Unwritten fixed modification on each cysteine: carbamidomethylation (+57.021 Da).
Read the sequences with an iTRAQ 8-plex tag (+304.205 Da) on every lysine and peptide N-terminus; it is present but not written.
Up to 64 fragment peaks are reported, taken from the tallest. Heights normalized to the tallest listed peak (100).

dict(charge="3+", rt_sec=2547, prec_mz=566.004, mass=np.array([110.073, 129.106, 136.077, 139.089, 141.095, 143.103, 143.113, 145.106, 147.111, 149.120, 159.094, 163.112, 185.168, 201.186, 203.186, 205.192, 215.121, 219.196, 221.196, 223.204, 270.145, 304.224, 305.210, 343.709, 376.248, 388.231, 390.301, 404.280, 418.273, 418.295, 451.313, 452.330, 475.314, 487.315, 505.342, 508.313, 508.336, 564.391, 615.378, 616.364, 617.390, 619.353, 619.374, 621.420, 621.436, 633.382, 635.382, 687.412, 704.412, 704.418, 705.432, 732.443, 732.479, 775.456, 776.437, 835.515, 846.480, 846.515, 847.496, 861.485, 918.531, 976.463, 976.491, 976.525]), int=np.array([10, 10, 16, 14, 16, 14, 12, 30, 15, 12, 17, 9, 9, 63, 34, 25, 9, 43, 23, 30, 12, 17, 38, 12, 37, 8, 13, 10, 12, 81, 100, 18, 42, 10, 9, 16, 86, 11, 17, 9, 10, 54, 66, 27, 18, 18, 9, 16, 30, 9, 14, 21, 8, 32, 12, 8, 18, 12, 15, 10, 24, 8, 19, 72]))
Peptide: ISNLEDVLGK [very strong]
Formula: C61[13C]14H130N18[15N]2O23
Intensity explained: 35%
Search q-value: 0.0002
From protein: SUN domain-containing protein (SUN1, A0ABI7WBF6)
Protein positions: 606-615
Taxon: Felis catus
Measured neutral mass: 1694.990 Da
Order not shown by the fragments: S2-N3
Fragment annotation:
cleaved tag: 305.210
a(1): 390.301
b(1): 418.295
y(1): 451.313
b(2)-H2O: 487.315
y(2): 508.336
b(3): 619.374
y(3): 621.420
b(4): 732.443
y(5): 835.515
b(5): 861.485
b(6): 976.525

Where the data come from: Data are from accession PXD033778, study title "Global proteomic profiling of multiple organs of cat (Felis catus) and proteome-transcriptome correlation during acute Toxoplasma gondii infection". The material is from Felis catus. Sample conditions: time: 7 days post-infection. The protein sample was treated with trypsin for digestion. Acquisition instrument: TripleTOF 5600.